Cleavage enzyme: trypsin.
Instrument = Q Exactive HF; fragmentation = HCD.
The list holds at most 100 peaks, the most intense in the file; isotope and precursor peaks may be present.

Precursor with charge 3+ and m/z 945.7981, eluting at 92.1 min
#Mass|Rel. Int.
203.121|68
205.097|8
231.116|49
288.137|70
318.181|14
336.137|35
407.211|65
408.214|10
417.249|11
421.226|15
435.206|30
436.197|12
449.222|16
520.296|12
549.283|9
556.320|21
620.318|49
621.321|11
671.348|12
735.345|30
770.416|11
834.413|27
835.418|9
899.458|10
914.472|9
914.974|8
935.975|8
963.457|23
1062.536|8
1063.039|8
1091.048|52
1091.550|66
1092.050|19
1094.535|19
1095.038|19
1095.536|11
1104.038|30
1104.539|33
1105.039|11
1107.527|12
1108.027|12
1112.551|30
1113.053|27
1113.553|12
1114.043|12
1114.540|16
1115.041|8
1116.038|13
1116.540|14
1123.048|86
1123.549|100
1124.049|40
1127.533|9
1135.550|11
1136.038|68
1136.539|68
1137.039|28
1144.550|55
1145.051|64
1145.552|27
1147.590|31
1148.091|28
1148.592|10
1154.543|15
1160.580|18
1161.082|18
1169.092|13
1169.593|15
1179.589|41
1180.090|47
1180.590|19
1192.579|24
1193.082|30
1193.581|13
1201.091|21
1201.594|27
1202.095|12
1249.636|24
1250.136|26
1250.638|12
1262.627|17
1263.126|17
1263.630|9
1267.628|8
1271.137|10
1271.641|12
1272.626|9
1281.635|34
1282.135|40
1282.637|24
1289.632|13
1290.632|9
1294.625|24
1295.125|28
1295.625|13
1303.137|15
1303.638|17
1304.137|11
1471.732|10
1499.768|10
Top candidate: VMGFIGGTSDRPAPISDK(+43.01)EVDAIM(+15.99)NR (0.90)
Chemical formula: C119H195N35O41S2
Share of listed intensity explained: 56%
Order not fixed by the main ion series: V1-M2, G7-D10, R11-A13, P14-I15, S16-K18, M24-R26
Annotation:
436.197: y3 +M(+15.99)NR
549.283: y4 +I
620.318: y5 +A
735.345: y6 +D
834.413: y7 +V
963.457: y8 +E
935.975: y16^2+
1116.038: y20^2+
1144.550: y21^2+ +G
1201.091: y22^2+ +I
1303.137: y24^2+ +GF
231.116: b2 +VM
288.137: b3 +G
435.206: b4 +F
1289.632: b13
1499.768: b15 +PI
556.320: y5-CH4SO
671.348: y6-CH4SO
770.416: y7-CH4SO
899.458: y8-CH4SO
1272.626: y11-CH4SO
1107.527: y20-NH3^2+
1112.551: y21-CH4SO^2+
1136.038: y21-NH3^2+
1169.092: y22-CH4SO^2+
1192.579: y22-NH3^2+
1271.137: y24-CH4SO^2+
1294.625: y24-NH3^2+
1135.550: b22-NH3^2+
203.121: a2
407.211: a4
205.097: GF internal
318.181: GFI internal
336.137: MGF internal
449.222: MGFI internal
408.214: a4 13C
621.321: y5 13C
835.418: y7 13C
1108.027: y20-NH3^2+ 13C
1113.053: y21-CH4SO^2+ 13C
1113.553: y21-CH4SO^2+ 13C2
1116.540: y20^2+ 13C
1136.539: y21-NH3^2+ 13C
1137.039: y21-NH3^2+ 13C2
1145.051: y21^2+ 13C
1145.552: y21^2+ 13C2
1169.593: y22-CH4SO^2+ 13C
1193.082: y22-NH3^2+ 13C
1193.581: y22-NH3^2+ 13C2
1201.594: y22^2+ 13C
1202.095: y22^2+ 13C2
1271.641: y24-CH4SO^2+ 13C
1290.632: b13 13C
1295.125: y24-NH3^2+ 13C
1295.625: y24-NH3^2+ 13C2
1303.638: y24^2+ 13C
1304.137: y24^2+ 13C2